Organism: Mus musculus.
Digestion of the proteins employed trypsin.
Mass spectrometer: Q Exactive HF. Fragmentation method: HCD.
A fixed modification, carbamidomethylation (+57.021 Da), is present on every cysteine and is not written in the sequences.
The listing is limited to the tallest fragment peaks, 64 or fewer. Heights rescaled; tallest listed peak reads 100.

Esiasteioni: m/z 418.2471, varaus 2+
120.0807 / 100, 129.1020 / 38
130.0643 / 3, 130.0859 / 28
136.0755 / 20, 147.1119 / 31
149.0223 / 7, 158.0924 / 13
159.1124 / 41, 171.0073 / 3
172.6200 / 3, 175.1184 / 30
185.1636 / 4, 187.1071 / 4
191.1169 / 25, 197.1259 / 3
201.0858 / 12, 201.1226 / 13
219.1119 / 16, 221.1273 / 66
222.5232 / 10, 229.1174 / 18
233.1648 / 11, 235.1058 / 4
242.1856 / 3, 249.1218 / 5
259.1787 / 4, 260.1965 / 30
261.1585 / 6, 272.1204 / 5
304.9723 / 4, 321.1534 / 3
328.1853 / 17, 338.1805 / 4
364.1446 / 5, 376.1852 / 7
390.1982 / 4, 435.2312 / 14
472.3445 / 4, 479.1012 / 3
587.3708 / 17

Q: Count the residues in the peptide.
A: The peptide has 7 residues.

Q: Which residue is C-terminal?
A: That is lysine (K).

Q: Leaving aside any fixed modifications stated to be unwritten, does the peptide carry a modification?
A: No, there is none to report.

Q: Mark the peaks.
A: 120.0807 is imm. F | 221.1273 is a2 | 129.1020 is y1-H2O | 147.1119 is y1 | 260.1965 is y2 | 130.0859 is y1-NH3 | 229.1174 is internal DL | 328.1853 is internal DLV | 587.3708 is y5 | 201.1226 is internal DL-CO | 376.1852 is internal FDL | 364.1446 is b3 | 249.1218 is b2 | 472.3445 is y4 | 242.1856 is y2-H2O

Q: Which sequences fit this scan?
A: TFDLVLK - good, 90%

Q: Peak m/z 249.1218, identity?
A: The m/z 249.1218 peak is b2, meaning the first 2 residues (TF), charge 1+.

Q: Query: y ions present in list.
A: y1, y2, y4 and y5.